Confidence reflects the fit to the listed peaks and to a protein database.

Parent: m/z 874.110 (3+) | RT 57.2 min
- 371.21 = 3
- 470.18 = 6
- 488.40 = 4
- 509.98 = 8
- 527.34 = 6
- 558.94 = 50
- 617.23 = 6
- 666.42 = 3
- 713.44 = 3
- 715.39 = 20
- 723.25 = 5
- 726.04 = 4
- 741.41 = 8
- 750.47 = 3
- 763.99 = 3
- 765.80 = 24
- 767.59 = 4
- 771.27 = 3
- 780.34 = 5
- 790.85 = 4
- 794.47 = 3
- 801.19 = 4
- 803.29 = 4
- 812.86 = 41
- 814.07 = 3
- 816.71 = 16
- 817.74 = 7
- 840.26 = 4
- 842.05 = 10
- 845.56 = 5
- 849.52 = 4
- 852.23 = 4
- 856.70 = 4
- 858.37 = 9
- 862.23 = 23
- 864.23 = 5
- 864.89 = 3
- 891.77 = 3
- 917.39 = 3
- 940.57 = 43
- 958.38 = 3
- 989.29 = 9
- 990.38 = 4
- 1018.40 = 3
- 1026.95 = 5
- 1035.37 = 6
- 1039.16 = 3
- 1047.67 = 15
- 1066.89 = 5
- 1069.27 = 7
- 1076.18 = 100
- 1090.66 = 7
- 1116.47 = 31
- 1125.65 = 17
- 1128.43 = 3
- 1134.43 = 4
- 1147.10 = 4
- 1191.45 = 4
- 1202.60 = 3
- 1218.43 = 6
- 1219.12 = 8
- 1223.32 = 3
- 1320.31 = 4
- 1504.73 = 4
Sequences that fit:
- LAWVGDVFTTTPTDPRPLTS[+79.9663]PLR - 0.90
- LAWVGDVFTTTPTDPRPLT[+79.9663]SPLR - 0.05
Modified residues: phosphorylation on S20 | Monoisotopic mass: 2619.3098 Da | Cleavages seen: 9 of 22 | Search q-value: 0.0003 | Organism: Mus musculus | Precursor neutral mass: 2619.308 Da | Residues the ladder does not order: L1-A2, D6-V7, F8-T9, P12-D14, P15-R23
Interpreted peaks for the leading candidate:
371.21 b3
470.18 b4
527.34 b5
558.94 y9^2
715.39 y12^2
741.41 b7
765.80 y13^2
767.59 y14-H3PO4^2
812.86 y21^3
816.71 y14^2
858.37 y15-NH3^2 or y15-H2O^2
940.57 y16^2
989.29 b9
990.38 b9 M+1
1047.67 y18^2
1076.18 y19^2
1090.66 b10
1116.47 y9
1125.65 y20^2
1191.45 b11
1504.73 b14

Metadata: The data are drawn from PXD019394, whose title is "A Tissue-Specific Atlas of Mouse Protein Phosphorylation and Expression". organism=Mus musculus. Recorded for this sample: run type: fraction series; material: testis; extract: phosphopeptides, SCX-IMAC enrichment; fraction: 6. Enzyme used for proteolysis: trypsin. The mass spectrometer used was LTQ Orbitrap, with CID as the fragmentation method. MS2 resolution: low (0.5 m/z tolerance).